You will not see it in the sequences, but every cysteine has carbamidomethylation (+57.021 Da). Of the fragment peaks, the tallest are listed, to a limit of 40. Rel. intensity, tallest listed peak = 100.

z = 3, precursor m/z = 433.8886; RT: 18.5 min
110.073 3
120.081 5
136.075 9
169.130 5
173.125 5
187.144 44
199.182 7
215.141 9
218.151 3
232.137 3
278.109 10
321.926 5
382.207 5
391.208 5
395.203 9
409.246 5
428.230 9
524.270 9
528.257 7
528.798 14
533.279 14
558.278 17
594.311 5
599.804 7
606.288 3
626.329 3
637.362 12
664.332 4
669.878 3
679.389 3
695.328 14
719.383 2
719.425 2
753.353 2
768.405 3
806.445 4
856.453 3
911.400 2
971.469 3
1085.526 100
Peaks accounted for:
mz,ion
1085.526,y9
187.144,a2
558.278,y4
695.328,y5
136.075,imm(Y)
215.141,b2
395.203,y3
599.804,y10²⁺
110.073,imm(H)
232.137,y2
971.469,y7
Candidate: TLGGYLHYYGR (secure, 99%)
Elemental formula: C61H86N16O16
Theoretical neutral mass: 1298.6408 Da
Precursor mass error: +2.5 ppm
Intensity explained: 57%
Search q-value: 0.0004

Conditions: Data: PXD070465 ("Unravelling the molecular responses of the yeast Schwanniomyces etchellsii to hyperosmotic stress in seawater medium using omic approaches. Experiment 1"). The sample: organism: Schwanniomyces etchellsii; strain: CECT 11406; material: yeast cells. The digestion used trypsin. Data were collected on TripleTOF 6600+.